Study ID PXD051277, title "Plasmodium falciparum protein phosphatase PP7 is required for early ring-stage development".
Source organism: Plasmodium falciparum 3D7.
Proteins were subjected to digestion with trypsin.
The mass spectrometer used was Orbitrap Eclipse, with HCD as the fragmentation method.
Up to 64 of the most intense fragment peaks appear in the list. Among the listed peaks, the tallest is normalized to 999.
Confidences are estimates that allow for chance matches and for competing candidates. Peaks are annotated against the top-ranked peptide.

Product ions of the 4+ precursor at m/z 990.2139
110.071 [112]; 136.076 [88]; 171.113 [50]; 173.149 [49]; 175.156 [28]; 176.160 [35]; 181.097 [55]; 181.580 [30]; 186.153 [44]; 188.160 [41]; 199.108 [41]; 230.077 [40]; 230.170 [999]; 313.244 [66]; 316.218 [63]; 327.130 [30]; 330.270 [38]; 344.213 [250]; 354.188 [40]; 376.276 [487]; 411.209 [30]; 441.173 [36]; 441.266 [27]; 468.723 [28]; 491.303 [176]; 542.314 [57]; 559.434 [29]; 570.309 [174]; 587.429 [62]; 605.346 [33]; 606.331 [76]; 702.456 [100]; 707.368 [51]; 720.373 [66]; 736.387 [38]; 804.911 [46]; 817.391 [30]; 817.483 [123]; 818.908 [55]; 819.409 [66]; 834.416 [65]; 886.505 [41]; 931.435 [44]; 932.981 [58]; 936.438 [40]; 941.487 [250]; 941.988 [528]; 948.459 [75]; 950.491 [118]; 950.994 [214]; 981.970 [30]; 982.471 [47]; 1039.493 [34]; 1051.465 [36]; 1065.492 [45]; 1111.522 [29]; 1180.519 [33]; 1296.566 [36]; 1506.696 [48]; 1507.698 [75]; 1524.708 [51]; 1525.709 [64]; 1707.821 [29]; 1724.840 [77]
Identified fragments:
376.28: y1 +K(+229.16)
491.30: y2 +D
606.33: y3 +D
720.37: y4 +N
834.42: y5 +N
948.46: y6 +N
1111.52: y7 +Y
344.21: b1 +(+229.16)-N
441.27: b2 +P
570.31: b3 +E
707.37: b4 +H
354.19: b4^2+
411.21: b5^2+ +N
936.44: b6 +D
468.72: b6^2+
1051.47: b7 +D
818.91: b10^2+ +NNK(+229.16)
981.97: b13^2+ +PND
817.39: y5-NH3
931.44: y6-NH3
316.22: a1
542.31: a3
327.13: int PND
441.17: int PNDN
110.07: imm H
136.08: imm Y
230.17: whole tag
819.41: b10^2+ 13C
982.47: b13^2+ 13C
Peptide: (+229.16)-NPEHNDDNNK(+229.16)PNDNLTNDEPTYNNNDDK(+229.16) [0.99]
Modifications: a TMT 6/10/11-plex tag on the N-terminus, a TMT 6/10/11-plex tag on K10 and a TMT 6/10/11-plex tag on K28 | Formula: C154[13C]12H252N45[15N]3O64 | Calculated mass: 3956.8254 Da | Precursor mass error: +0.3 ppm | Backbone bonds with an ion: 16 of 27 | Protein's organism: Plasmodium falciparum